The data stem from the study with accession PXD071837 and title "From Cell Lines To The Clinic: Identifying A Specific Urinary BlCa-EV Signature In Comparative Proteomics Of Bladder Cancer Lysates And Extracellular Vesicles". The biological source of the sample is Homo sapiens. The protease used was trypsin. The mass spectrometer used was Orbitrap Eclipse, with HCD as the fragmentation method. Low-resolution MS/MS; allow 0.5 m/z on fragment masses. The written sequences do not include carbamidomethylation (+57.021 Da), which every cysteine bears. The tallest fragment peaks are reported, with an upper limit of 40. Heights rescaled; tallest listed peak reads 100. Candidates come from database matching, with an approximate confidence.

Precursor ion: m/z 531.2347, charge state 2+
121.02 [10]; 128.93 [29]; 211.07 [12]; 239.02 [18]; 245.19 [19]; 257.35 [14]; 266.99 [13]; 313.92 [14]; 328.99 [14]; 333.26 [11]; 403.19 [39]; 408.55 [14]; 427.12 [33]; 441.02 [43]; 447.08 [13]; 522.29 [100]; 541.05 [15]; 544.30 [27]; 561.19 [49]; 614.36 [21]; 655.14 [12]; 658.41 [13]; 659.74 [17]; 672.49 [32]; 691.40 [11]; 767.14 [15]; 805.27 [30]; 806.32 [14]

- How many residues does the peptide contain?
  Residue count: 9.

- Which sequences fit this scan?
    QQDENNASR (high, 99%)

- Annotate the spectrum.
  239.02 → b2-H2O
333.26 → y3
403.19 → y7++
447.08 → y4
522.29 → precursor-H2O++
561.19 → y5
805.27 → y7
806.32 → y7 M+1